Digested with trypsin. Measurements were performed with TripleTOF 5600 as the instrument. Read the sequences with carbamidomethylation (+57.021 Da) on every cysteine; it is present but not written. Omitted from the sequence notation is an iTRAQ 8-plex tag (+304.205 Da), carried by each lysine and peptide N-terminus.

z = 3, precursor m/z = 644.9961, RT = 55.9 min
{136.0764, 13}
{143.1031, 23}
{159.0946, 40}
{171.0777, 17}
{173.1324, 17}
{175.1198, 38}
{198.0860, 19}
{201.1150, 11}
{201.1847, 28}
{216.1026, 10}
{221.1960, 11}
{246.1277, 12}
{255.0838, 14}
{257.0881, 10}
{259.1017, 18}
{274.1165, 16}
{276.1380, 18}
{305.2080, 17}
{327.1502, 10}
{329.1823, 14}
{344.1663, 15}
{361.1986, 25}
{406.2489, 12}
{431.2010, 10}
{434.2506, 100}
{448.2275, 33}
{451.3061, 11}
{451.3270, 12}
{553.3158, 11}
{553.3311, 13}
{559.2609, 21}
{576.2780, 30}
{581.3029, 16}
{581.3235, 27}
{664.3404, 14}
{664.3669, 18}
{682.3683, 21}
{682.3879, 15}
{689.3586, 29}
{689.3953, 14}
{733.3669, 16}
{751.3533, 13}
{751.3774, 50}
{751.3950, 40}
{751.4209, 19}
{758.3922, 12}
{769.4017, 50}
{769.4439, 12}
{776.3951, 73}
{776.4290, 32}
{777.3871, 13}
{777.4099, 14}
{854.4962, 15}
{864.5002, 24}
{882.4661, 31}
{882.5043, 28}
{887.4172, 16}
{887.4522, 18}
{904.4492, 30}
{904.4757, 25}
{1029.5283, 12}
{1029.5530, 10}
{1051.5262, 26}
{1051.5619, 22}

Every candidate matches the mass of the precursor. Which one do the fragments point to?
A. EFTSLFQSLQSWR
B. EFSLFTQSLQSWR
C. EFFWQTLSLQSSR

The answer is EFTSLFQSLQSWR, option A.

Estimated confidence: 99%
Explained peaks: {"Imm-W": 159.0946, "y1": 175.1198, "y3-NH3++": 216.1026, "internal SW": 274.1165, "internal QSL": 329.1823, "y2-NH3": 344.1663, "y2": 361.1986, "y3-NH3": 431.2010, "b1": 434.2506, "y3": 448.2275, "a2": 553.3311, "y4-NH3": 559.2609, "y4": 576.2780, "b2": 581.3235, "b3-H2O": 664.3669, "b3": 682.3683, "b4-H2O": 751.3950, "y6-H2O": 758.3922, "b4": 769.4017, "y6": 776.3951, "a5": 854.4962, "b5": 882.5043, "y7-NH3": 887.4522, "y7": 904.4757, "b6": 1029.5530, "y8": 1051.5262}